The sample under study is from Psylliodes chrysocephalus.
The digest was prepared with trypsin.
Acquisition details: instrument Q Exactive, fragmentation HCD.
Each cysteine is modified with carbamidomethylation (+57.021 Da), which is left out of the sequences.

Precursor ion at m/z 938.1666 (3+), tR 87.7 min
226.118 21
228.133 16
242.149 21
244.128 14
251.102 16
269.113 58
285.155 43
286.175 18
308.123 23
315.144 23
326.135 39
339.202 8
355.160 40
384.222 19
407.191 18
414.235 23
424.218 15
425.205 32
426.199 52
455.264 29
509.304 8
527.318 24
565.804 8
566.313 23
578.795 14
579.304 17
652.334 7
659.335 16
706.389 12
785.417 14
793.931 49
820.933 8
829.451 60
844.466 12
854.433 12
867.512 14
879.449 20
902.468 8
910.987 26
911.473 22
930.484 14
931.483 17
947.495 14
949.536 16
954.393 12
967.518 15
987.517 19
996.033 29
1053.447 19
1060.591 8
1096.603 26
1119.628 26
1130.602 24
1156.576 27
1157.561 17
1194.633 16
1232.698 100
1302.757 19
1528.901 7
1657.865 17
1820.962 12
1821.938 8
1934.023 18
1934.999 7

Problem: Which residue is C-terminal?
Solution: Residue: tyrosine (Y).

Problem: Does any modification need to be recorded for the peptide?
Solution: No, none.

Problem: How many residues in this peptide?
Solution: It has 26 residues.

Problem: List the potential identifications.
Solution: TAIQLLNLHDLPQEAYLGIGNLVGSY
Probability correct: 0.99

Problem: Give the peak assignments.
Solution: {"b11": 1232.698, "b15 2+": 829.451, "y2": 269.113, "int. PQEA": 426.199, "b14 2+": 793.931, "int. IGN": 285.155, "int. PQE": 355.160, "y3": 326.135, "y4": 425.205, "b18 2+": 996.033, "b16 2+": 910.987, "b10": 1119.628, "b5": 527.318, "y3-H2O": 308.123, "b4": 414.235, "int. PQ": 226.118, "int. IQ": 242.149, "y9": 879.449, "b18-NH3 2+": 987.517, "int. GNLV": 384.222, "b3": 286.175, "y4-H2O": 407.191, "b17": 1934.023, "b15": 1657.865, "b22 2+": 1194.633, "y2-H2O": 251.102, "int. LN": 228.133, "b17 2+": 967.518, "b14-NH3 2+": 785.417, "int. VGS": 244.128, "b16": 1820.962, "b5-H2O": 509.304, "b15-NH3 2+": 820.933, "int. LPQ": 339.202, "b16-NH3 2+": 902.468, "y6": 652.334}

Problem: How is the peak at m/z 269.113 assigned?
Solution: It is y2 at m/z 269.113: the last 2 residues (SY), charge 1+.

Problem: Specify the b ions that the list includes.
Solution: b3, b4, b5, b10, b11, b14, b15, b16, b17, b18 and b22.

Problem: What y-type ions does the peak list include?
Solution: y2, y3, y4, y6 and y9.

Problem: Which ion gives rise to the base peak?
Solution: The signal at m/z 1232.698 is annotated b11: the first 11 residues (TAIQLLNLHDL), charge 1+.